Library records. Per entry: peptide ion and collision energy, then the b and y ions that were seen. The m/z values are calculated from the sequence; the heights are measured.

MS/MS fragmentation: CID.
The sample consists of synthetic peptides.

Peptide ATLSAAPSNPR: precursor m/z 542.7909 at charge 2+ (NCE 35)
- 173.0921 | 1 = b2,
- 175.1190 | 1 = y1,
- 272.1717 | 6 = y2,
- 285.6534 | 1 = y5^2,
- 286.1761 | 1 = b3,
- 321.1719 | 1 = y6^2,
- 373.2082 | 6 = b4,
- 386.2146 | 1 = y3,
- 400.2065 | 1 = y8^2,
- 444.2453 | 14 = b5,
- 456.7485 | 16 = y9^2,
- 473.2467 | 1 = y4,
- 507.2724 | 1 = y10^2,
- 515.2824 | 37 = b6,
- 570.2994 | 100 = y5,
- 612.3351 | 1 = b7,
- 641.3365 | 54 = y6,
- 699.3672 | 1 = b8,
- 712.3737 | 16 = y7,
- 799.4057 | 16 = y8,
- 813.4101 | 5 = b9,
- 910.4629 | 1 = b10,
- 912.4897 | 2 = y9

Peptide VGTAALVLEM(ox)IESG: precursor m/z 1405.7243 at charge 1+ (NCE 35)
- 405.1980 | 1 = y4,
- 513.3031 | 5 = b6,
- 552.2334 | 1 = y5,
- 612.3715 | 16 = b7,
- 681.2760 | 7 = y6,
- 725.4556 | 17 = b8,
- 794.3600 | 15 = y7,
- 854.4982 | 27 = b9,
- 893.4285 | 7 = y8,
- 1001.5336 | 68 = b10,
- 1006.5125 | 4 = y9,
- 1077.5497 | 4 = y10,
- 1114.6177 | 100 = b11,
- 1148.5868 | 2 = y11,
- 1243.6603 | 87 = b12,
- 1249.6344 | 3 = y12,
- 1306.6559 | 1 = y13,
- 1330.6923 | 71 = b13

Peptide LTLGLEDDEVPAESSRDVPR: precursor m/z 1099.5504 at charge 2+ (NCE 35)
- 328.2231 | 1 = b3,
- 371.2401 | 40 = y3,
- 385.2445 | 1 = b4,
- 486.2671 | 6 = y4,
- 498.3286 | 1 = b5,
- 557.2860 | 9 = y10^2,
- 606.8202 | 19 = y11^2,
- 627.3712 | 2 = b6,
- 642.3682 | 2 = y5,
- 671.3415 | 71 = y12^2,
- 728.8550 | 100 = y13^2,
- 729.4002 | 100 = y6,
- 742.3981 | 4 = b7,
- 786.3685 | 20 = y14^2,
- 816.4323 | 22 = y7,
- 850.8897 | 1 = y15^2,
- 857.4251 | 8 = b8,
- 907.4318 | 2 = y16^2,
- 914.4340 | 1 = b17^2,
- 935.9425 | 14 = y17^2,
- 945.4749 | 2 = y8,
- 986.4677 | 4 = b9,
- 992.4846 | 8 = y18^2,
- 1012.4946 | 1 = b19^2,
- 1016.5120 | 2 = y9,
- 1043.0084 | 4 = y19^2,
- 1085.5361 | 4 = b10,
- 1113.5647 | 17 = y10,
- 1182.5889 | 1 = b11,
- 1212.6332 | 17 = y11,
- 1253.6260 | 1 = b12,
- 1341.6757 | 30 = y12,
- 1382.6686 | 3 = b13,
- 1456.7026 | 13 = y13,
- 1469.7006 | 1 = b14,
- 1556.7327 | 1 = b15,
- 1571.7296 | 1 = y14,
- 1700.7722 | 1 = y15,
- 1712.8337 | 4 = b16,
- 1813.8562 | 1 = y16,
- 1827.8607 | 57 = b17,
- 1870.8777 | 1 = y17,
- 1926.9291 | 10 = b18

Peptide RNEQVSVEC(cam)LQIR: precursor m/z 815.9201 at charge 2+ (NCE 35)
- 271.1513 | 11 = b2,
- 288.2030 | 4 = y2,
- 400.1939 | 33 = b3,
- 407.2143 | 1 = b7^2,
- 416.2616 | 6 = y3,
- 459.2473 | 1 = y7^2,
- 471.7356 | 4 = b8^2,
- 528.2525 | 15 = b4,
- 529.3456 | 9 = y4,
- 551.7509 | 6 = b9^2,
- 552.2975 | 2 = y9^2,
- 608.2930 | 5 = b10^2,
- 616.3268 | 2 = y10^2,
- 627.3209 | 32 = b5,
- 672.3223 | 9 = b11^2,
- 689.3763 | 92 = y5,
- 714.3529 | 18 = b6,
- 728.8643 | 3 = b12^2,
- 737.8696 | 3 = y12^2,
- 818.4189 | 5 = y6,
- 917.4873 | 16 = y7,
- 942.4639 | 100 = b8,
- 1004.5193 | 44 = y8,
- 1102.4946 | 25 = b9,
- 1103.5878 | 33 = y9,
- 1215.5786 | 36 = b10,
- 1231.6464 | 72 = y10,
- 1343.6372 | 42 = b11,
- 1360.6890 | 23 = y11,
- 1456.7213 | 35 = b12,
- 1474.7318 | 42 = y12

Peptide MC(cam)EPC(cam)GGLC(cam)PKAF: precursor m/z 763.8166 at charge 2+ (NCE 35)
- 237.1234 | 1 = y2,
- 292.0784 | 14 = b2,
- 365.2183 | 4 = y3,
- 368.1965 | 1 = y6^2,
- 421.1210 | 28 = b3,
- 425.2180 | 1 = y8^2,
- 462.2711 | 39 = y4,
- 505.2333 | 1 = y9^2,
- 518.1738 | 1 = b4,
- 553.7597 | 7 = y10^2,
- 618.2810 | 3 = y11^2,
- 622.3018 | 26 = y5,
- 678.2044 | 5 = b5,
- 681.2771 | 28 = b12^2,
- 698.2963 | 8 = y12^2,
- 735.2259 | 8 = b6,
- 735.3858 | 8 = y6,
- 792.2473 | 6 = b7,
- 792.4073 | 6 = y7,
- 849.4287 | 10 = y8,
- 905.3314 | 23 = b8,
- 1009.4594 | 3 = y9,
- 1065.3621 | 53 = b9,
- 1106.5122 | 100 = y10,
- 1162.4148 | 2 = b10,
- 1235.5547 | 25 = y11,
- 1290.5098 | 2 = b11,
- 1395.5854 | 1 = y12

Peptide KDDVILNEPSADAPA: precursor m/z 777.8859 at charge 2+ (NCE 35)
- 244.1292 | 1 = b2,
- 258.1448 | 2 = y3,
- 359.1561 | 1 = b3,
- 373.1718 | 1 = y4,
- 444.2089 | 1 = y5,
- 458.2245 | 6 = b4,
- 464.2427 | 1 = b8^2,
- 512.7691 | 1 = b9^2,
- 531.2409 | 1 = y6,
- 556.2852 | 1 = b10^2,
- 571.3086 | 34 = b5,
- 591.8037 | 1 = b11^2,
- 628.2937 | 44 = y7,
- 649.3171 | 3 = b12^2,
- 684.3926 | 36 = b6,
- 684.8357 | 36 = b13^2,
- 733.3621 | 10 = b14^2,
- 757.3363 | 21 = y8,
- 798.4356 | 21 = b7,
- 871.3792 | 18 = y9,
- 927.4782 | 49 = b8,
- 984.4633 | 36 = y10,
- 1024.5310 | 2 = b9,
- 1097.5474 | 12 = y11,
- 1111.5630 | 2 = b10,
- 1182.6001 | 5 = b11,
- 1196.6157 | 1 = y12,
- 1297.6271 | 10 = b12,
- 1311.6427 | 1 = y13,
- 1368.6642 | 100 = b13,
- 1426.6697 | 1 = y14

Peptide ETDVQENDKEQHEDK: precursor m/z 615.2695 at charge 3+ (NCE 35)
- 196.0948 | 1 = y3^2,
- 231.0975 | 1 = b2,
- 262.1397 | 7 = y2,
- 264.6243 | 1 = y4^2,
- 328.6536 | 2 = y5^2,
- 346.1245 | 1 = b3,
- 391.1823 | 2 = y3,
- 393.1748 | 1 = y6^2,
- 445.1929 | 1 = b4,
- 457.2223 | 18 = y7^2,
- 514.7358 | 5 = y8^2,
- 528.2413 | 4 = y4,
- 571.7573 | 10 = y9^2,
- 573.2515 | 1 = b5,
- 594.7544 | 1 = b10^2,
- 636.2786 | 45 = y10^2,
- 656.2998 | 1 = y5,
- 658.7837 | 1 = b11^2,
- 700.3079 | 100 = y11^2,
- 702.2941 | 1 = b6,
- 727.3131 | 1 = b12^2,
- 749.8420 | 16 = y12^2,
- 785.3424 | 2 = y6,
- 791.8344 | 5 = b13^2,
- 807.3555 | 28 = y13^2,
- 816.3370 | 1 = b7,
- 849.3479 | 5 = b14^2,
- 857.8794 | 2 = y14^2,
- 913.4374 | 3 = y7,
- 931.3640 | 1 = b8,
- 1028.4644 | 1 = y8,
- 1059.4589 | 1 = b9,
- 1142.5072 | 1 = y9,
- 1188.5015 | 1 = b10,
- 1271.5498 | 1 = y10

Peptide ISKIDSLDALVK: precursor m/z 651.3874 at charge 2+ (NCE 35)
- 201.1234 | 4 = b2,
- 246.1812 | 6 = y2,
- 322.6843 | 1 = b6^2,
- 329.2183 | 17 = b3,
- 359.2653 | 10 = y3,
- 373.2263 | 6 = y7^2,
- 379.2263 | 1 = b7^2,
- 430.3024 | 23 = y4,
- 436.7398 | 3 = b8^2,
- 442.3024 | 45 = b4,
- 472.2584 | 8 = b9^2,
- 487.2819 | 4 = y9^2,
- 528.8004 | 9 = b10^2,
- 545.3293 | 17 = y5,
- 551.3293 | 99 = y10^2,
- 557.3293 | 20 = b5,
- 578.3346 | 8 = b11^2,
- 594.8453 | 45 = y11^2,
- 658.4134 | 7 = y6,
- 745.4454 | 38 = y7,
- 757.4454 | 7 = b7,
- 860.4724 | 100 = y8,
- 872.4724 | 21 = b8,
- 943.5095 | 6 = b9,
- 973.5565 | 84 = y9,
- 1056.5935 | 11 = b10,
- 1101.6514 | 6 = y10,
- 1155.6620 | 19 = b11,
- 1188.6835 | 4 = y11

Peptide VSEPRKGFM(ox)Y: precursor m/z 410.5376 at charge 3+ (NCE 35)
- 182.0812 | 4 = y1,
- 187.1077 | 4 = b2,
- 316.1503 | 2 = b3,
- 329.1166 | 3 = y2,
- 331.1544 | 1 = y5^2,
- 349.2032 | 1 = b6^2,
- 377.7140 | 1 = b7^2,
- 409.2049 | 1 = y6^2,
- 451.2481 | 1 = b8^2,
- 457.7313 | 44 = y7^2,
- 476.1850 | 1 = y3,
- 522.2526 | 19 = y8^2,
- 524.7659 | 7 = b9^2,
- 533.2064 | 1 = y4,
- 565.7686 | 100 = y9^2,
- 569.3042 | 1 = b5,
- 661.3014 | 1 = y5,
- 817.4025 | 1 = y6,
- 914.4553 | 1 = y7